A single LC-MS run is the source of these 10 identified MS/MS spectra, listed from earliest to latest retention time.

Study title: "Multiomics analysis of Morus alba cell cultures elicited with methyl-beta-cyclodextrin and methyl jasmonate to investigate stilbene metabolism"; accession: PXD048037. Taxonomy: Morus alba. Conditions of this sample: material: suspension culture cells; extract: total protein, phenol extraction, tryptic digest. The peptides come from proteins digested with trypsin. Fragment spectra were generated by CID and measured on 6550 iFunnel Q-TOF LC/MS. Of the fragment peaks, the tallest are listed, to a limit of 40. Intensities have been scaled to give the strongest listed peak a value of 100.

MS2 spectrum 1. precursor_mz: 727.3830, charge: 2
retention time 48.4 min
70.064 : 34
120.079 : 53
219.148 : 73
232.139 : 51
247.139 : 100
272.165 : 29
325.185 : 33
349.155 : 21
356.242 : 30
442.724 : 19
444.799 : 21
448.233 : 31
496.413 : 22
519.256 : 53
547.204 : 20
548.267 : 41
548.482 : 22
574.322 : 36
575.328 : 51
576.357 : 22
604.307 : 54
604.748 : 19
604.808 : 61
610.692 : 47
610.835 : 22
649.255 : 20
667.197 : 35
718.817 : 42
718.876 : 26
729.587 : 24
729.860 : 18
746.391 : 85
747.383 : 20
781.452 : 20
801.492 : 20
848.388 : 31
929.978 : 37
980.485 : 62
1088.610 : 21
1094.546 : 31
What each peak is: y2 +GR at 232.139, y6 at 574.322, y8 +GD at 746.391, y10 +PH at 980.485, y11++ +G at 519.256, y12 +G at 1094.546, y13++ +I at 604.307, b2 +FV at 247.139, b8-H2O at 747.383, a2 at 219.148, p-NH3++ at 718.876, int(IGGP) at 325.185, immonium P at 70.064, immonium F at 120.079, y13++ isotope at 604.808
Peptide call: FVIGGPHGDAGLTGR
Confidence: 0.99

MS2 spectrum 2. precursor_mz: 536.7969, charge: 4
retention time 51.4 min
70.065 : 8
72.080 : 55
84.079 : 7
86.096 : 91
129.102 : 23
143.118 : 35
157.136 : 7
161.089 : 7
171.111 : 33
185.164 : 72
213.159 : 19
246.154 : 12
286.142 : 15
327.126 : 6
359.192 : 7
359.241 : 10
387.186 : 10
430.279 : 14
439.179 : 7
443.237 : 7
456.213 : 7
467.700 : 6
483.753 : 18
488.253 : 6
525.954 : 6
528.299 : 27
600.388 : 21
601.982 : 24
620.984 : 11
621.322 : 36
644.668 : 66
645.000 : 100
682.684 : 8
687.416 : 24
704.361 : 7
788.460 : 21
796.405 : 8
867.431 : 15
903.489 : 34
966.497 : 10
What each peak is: y7 at 867.431, y16+++ at 601.982, y17+++ +G at 620.984, y18+++ +A at 644.668, b2 +VI at 213.159, b10 at 966.497, b10++ at 483.753, y1-H2O at 129.102, y3-H2O at 387.186, a2 at 185.164, int(GPGD) at 327.126, immonium P at 70.065, immonium V at 72.080, immonium K-NH3 at 84.079, immonium L/I at 86.096, y18+++ isotope at 645.000
Peptide call: VIAGPGDKPMIVVNYKGEEK
Confidence: 0.90

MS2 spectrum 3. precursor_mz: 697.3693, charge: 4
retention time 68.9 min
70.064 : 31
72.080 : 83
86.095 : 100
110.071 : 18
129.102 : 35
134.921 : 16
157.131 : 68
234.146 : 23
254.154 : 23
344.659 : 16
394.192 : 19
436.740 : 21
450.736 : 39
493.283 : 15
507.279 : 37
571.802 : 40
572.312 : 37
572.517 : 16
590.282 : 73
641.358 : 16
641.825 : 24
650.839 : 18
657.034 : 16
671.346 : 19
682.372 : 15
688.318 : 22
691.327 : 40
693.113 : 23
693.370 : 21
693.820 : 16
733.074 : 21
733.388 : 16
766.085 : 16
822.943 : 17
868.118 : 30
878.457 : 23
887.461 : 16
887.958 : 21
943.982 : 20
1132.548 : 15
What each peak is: y2 +SK at 234.146, y6 at 590.282, y7 +T at 691.327, y11 at 1132.548, y16++ at 822.943, y17++ +E at 887.461, y18++ +L at 943.982, y24+++ at 868.118, b6 at 688.318, b6++ at 344.659, b7++ +V at 394.192, b8++ +L at 450.736, b9++ +L at 507.279, b10++ +E at 571.802, b12++ +GT at 650.839, b20+++ at 733.074, y1-H2O at 129.102, y17-H2O++ at 878.457, b12-H2O++ at 641.825, a2 at 157.131, p-NH3++++ at 693.113, immonium P at 70.064, immonium V at 72.080, immonium L/I at 86.095, immonium H at 110.071, p-NH3++++ isotope at 693.370, y17++ isotope at 887.958
Peptide call: ALNDHHVLLEGTLLKPNMVTPGSDSK
Confidence: 0.90

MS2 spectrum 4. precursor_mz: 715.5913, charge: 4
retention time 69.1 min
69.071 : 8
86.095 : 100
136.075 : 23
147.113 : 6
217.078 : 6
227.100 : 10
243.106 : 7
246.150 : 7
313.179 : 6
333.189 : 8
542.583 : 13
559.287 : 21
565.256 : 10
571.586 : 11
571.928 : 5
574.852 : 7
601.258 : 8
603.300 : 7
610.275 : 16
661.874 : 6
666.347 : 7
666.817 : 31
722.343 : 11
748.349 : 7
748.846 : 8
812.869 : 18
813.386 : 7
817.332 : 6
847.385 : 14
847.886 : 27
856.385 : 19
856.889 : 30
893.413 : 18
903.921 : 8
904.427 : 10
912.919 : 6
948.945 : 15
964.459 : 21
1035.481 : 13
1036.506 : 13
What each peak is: y1 +K at 147.113, y2 +W at 333.189, y4 +PE at 559.287, y5 +Y at 722.343, y7 +GN at 893.413, y8 +A at 964.459, y9 +A at 1035.481, b12++ at 610.275, b13++ +L at 666.817, b14++ +Y at 748.349, b15++ +E at 812.869, b16++ +S at 856.385, b17++ +I at 912.919, b16-H2O++ at 847.385, b17-H2O++ at 903.921, int(PE) at 227.100, int(AGN) at 243.106, immonium L/I at 86.095, immonium Y at 136.075, b14++ isotope at 748.846, b16-H2O++ isotope at 847.886, b16++ isotope at 856.889, b17-H2O++ isotope at 904.427
Peptide call: IGGTNHSHATQDLYESIAAGNYPEWK
Confidence: 0.90

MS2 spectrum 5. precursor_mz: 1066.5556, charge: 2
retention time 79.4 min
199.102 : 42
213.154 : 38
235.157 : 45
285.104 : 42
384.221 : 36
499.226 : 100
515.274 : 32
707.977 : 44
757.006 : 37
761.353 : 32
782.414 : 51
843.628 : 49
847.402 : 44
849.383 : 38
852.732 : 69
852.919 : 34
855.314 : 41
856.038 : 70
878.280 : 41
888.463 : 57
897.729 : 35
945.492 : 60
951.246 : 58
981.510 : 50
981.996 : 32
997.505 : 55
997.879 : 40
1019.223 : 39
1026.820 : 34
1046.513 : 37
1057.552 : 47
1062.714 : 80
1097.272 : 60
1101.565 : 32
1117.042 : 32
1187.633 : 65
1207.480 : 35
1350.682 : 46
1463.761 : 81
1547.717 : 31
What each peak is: y11 at 1187.633, y12 +Y at 1350.682, y13 +L at 1463.761, y17++ at 981.510, b7 at 782.414, b8 +Y at 945.492, b9 +T at 1046.513, p-H2O++ at 1057.552, int(PTYH) at 499.226
Peptide call: VAPTYHLYTPSEVEAVISR
Confidence: 0.90

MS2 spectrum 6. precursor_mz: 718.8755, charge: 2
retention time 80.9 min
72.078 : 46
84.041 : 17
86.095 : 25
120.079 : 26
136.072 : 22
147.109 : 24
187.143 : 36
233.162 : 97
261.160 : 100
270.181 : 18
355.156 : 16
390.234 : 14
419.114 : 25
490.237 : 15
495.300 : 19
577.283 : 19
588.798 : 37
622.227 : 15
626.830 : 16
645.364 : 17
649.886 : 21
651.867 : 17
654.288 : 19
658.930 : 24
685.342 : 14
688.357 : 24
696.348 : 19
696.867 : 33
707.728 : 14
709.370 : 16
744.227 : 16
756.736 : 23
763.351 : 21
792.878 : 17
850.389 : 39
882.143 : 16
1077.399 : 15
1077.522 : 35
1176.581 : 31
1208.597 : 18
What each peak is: y5 at 577.283, y7 +SW at 850.389, y10 +GGL at 1077.522, y11 +V at 1176.581, y11++ at 588.798, b2 +LF at 261.160, a2 at 233.162, immonium L/I at 86.095, immonium F at 120.079
Peptide call: LFVGGLSWSVDEK
Confidence: 0.90

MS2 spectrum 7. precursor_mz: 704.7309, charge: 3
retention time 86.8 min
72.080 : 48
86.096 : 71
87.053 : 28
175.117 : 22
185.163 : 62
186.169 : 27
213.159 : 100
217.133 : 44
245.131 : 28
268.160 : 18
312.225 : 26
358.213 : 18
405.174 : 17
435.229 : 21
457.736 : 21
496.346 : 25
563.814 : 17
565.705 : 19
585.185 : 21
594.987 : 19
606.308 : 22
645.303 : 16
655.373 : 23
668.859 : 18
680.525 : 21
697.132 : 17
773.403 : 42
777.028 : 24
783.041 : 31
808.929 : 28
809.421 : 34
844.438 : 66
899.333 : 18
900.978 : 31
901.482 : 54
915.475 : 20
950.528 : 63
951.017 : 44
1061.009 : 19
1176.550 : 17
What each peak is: y1 +R at 175.117, y13++ at 773.403, y14++ +A at 808.929, y15++ +A at 844.438, y16++ +L at 900.978, y17++ +V at 950.528, b2 +VL at 213.159, b3 +V at 312.225, b5 +LA at 496.346, a2 at 185.163, immonium V at 72.080, immonium L/I at 86.096, y16++ isotope at 901.482
Peptide call: VLVLAATNRPFDLDEAVIR
Confidence: 0.90

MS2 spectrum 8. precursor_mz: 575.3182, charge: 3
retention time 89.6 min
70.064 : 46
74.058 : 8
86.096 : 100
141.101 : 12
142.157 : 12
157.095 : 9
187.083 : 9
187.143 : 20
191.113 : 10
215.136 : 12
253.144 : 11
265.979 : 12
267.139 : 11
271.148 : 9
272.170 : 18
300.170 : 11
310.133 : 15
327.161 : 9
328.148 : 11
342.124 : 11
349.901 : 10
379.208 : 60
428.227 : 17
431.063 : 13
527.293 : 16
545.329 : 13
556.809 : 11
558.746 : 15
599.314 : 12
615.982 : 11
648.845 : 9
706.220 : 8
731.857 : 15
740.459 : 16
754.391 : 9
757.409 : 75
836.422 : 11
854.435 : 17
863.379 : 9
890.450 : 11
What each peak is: y5 at 545.329, y7 +PD at 757.409, y7++ at 379.208, y11++ at 599.314, y12++ +V at 648.845, b2 +LW at 300.170, b3 +Q at 428.227, b4 +V at 527.293, b7 +PET at 854.435, b7-H2O at 836.422, a2 at 272.170, int(TL-CO) at 187.143, int(TL) at 215.136, int(PET) at 328.148, immonium P at 70.064, immonium L/I at 86.096
Peptide call: LWQVPETLPDEVLGK
Confidence: 0.90

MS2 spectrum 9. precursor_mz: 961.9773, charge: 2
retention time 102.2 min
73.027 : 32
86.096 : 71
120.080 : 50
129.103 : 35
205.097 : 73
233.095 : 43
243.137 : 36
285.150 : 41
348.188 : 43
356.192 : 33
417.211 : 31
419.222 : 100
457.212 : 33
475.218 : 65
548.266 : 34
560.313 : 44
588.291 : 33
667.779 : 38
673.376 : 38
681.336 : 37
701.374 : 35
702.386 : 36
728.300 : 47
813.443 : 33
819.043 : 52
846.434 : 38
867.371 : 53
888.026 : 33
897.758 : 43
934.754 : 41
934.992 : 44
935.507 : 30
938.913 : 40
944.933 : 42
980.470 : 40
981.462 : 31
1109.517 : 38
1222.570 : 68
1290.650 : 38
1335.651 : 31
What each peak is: y3 +SNK at 348.188, y4 +A at 419.222, y5 +E at 548.266, y8 +DGF at 867.371, y9 +L at 980.470, y11 +NQ at 1222.570, y12 +L at 1335.651, b2 +TM at 233.095, b4 +LE at 475.218, y1-H2O at 129.103, b4-H2O at 457.212, a2 at 205.097, int(LNQ) at 356.192, immonium L/I at 86.096, immonium F at 120.080
Peptide call: TMLELLNQLDGFEASNK
Confidence: 0.99

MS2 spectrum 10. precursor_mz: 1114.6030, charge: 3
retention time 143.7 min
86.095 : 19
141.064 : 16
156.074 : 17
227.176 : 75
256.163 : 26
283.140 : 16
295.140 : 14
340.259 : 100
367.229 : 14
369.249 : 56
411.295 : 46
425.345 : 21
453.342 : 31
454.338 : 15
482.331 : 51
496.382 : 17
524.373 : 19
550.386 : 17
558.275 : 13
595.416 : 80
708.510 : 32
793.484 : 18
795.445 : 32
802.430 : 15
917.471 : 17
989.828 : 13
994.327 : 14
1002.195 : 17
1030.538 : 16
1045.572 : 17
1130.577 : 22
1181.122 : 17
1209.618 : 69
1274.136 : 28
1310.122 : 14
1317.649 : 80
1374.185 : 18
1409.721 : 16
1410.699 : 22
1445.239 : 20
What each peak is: y7 at 795.445, y9 +IH at 1045.572, y18++ at 1030.538, y20++ +TV at 1130.577, y21++ +T at 1181.122, y22++ +G at 1209.618, y23++ +E at 1274.136, y24++ +S at 1317.649, y25++ +L at 1374.185, y26++ +A at 1409.721, y27++ +A at 1445.239, b2 +IL at 227.176, b3 +L at 340.259, b4 +L at 453.342, b5 +A at 524.373, b6 +A at 595.416, b7 +L at 708.510, a5 at 496.382, int(LAA) at 256.163, int(LLAA) at 369.249, int(LLLA) at 411.295, immonium L/I at 86.095
Peptide call: ILLLAALSEGTTVLDNLLDSEDIHYMLGALK
Confidence: 0.90